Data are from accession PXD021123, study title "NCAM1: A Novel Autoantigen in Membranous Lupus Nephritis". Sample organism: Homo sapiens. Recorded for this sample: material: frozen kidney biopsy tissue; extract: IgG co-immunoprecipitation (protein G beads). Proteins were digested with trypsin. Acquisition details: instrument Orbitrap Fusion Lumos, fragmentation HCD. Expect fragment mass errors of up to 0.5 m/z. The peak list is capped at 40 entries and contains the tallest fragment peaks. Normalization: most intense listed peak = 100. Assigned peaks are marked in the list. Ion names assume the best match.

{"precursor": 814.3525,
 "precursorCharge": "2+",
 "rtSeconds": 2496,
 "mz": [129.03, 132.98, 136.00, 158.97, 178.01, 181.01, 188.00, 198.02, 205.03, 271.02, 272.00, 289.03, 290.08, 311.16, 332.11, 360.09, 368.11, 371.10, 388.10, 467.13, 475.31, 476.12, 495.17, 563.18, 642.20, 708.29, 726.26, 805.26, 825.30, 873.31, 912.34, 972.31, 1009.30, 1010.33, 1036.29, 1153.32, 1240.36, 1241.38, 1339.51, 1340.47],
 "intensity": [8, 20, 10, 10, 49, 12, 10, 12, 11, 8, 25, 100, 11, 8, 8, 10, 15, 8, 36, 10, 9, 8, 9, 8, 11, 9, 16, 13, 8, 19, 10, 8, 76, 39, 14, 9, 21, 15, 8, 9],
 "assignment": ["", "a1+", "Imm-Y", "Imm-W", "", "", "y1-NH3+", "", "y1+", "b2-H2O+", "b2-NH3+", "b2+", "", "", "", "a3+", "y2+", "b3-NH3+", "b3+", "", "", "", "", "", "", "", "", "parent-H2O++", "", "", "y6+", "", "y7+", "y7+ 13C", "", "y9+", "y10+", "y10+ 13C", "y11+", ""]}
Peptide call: C(cam)QVSGSPPHYFYW
Probability correct: 99%
Also possible: none in contention
Molecular formula: C77H98N18O20S
Calculated mass: 1626.6925 Da
Precursor error: -1.3 ppm
Matched intensity: 65%
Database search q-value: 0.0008
Taxon: Homo sapiens
Neutral mass: 1626.690 Da
Order taken from the database: C1-Q2, G5-S6, P8-F11